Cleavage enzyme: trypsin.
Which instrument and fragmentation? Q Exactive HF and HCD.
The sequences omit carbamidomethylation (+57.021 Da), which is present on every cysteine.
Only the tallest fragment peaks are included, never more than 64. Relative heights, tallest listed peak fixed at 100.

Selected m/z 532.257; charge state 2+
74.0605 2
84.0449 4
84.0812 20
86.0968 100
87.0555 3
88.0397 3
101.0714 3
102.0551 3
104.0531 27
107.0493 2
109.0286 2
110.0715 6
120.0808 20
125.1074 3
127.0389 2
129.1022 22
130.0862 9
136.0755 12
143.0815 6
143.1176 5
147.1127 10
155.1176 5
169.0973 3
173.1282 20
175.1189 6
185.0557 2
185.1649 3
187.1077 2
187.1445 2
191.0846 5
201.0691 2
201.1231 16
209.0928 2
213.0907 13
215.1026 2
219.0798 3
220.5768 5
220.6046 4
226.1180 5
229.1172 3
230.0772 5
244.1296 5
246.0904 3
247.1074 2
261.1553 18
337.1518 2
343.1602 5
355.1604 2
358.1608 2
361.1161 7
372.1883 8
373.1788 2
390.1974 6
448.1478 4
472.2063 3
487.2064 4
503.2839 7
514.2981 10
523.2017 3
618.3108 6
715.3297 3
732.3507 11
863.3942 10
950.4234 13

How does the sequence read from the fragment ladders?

Precursor at m/z 532.257 and 2+, hence neutral mass 1062.499 Da.

Start at 19.018 (water plus a proton) and follow the y series from the C-terminus:
y1 147.1127: +128.0949 = K
y2 261.1553: +114.0426 = N
y3 390.1974: +129.0421 = E
y4 503.2839: +113.0865 = L/I
y5 618.3108: +115.0269 = D
y6 732.3507: +114.0399 = N
y7 863.3942: +131.0435 = M
y8 950.4234: +87.0292 = S
MH+ minus the last y ion: 113.08 = L/I

We match the spectrum to LSMNDLENK, calculated mass 1062.502 Da. Caveat: nothing in these steps tells L from I.

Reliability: firm
Peaks accounted for: L/I immonium (86.0968), M immonium (104.0531), y1-H2O (129.1022), K-NH3 immonium (84.0812), a2 (173.1282), y2 (261.1553), b2 (201.1231), y8 (950.4234), y6 (732.3507), y7 (863.3942), y1 (147.1127), y1-NH3 (130.0862), y3-H2O (372.1883), y4 (503.2839), internal MND (361.1161), y3 (390.1974), y5 (618.3108), internal ND (230.0772), internal SM-CO (191.0846), y2-NH3 (244.1296), internal NDL (343.1602), E-H2O immonium (84.0449), internal SMND (448.1478), N immonium (87.0555), E immonium (102.0551), D immonium (88.0397), internal SM (219.0798), internal MN (246.0904), internal NDLE (472.2063), internal DL (229.1172), y6-NH3 (715.3297), internal SM-H2O (201.0691), internal DLE (358.1608)